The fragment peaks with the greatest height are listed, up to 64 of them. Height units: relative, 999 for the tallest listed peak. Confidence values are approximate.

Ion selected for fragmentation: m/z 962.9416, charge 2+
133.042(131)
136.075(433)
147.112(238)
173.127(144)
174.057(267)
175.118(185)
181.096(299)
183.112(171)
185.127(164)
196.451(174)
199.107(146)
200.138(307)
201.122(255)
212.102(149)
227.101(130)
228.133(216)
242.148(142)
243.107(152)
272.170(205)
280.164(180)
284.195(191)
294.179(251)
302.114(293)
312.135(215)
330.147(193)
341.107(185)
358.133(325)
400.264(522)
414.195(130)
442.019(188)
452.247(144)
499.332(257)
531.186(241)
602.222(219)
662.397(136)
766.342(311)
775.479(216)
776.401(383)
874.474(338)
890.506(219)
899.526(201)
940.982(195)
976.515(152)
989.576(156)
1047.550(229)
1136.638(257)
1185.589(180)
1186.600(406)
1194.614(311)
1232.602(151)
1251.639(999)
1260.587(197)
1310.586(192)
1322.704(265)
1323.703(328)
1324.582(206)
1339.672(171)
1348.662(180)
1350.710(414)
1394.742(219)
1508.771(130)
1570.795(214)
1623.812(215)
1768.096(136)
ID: MPTVTAPNLSM[Oxidation]PEMDFK, 0.45; else MPTVTAPNISM[Oxidation]PEMDFK, 0.45
Leucine and isoleucine cannot be told apart here.
Observed mass: 1923.869 Da
Assignments, assuming the first: y6 = 766.342; y2 = 294.179; y1 = 147.112; b3-18 = 312.135; y11 = 1324.582; y11-64 = 1260.587; b3 = 330.147

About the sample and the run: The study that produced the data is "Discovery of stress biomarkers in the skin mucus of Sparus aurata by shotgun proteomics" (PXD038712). The biological source of the sample is Sparus aurata. The sample: material: skin mucus; treatment: hypoxia. Proteins were subjected to digestion with trypsin. Instrument for these spectra: Q Exactive.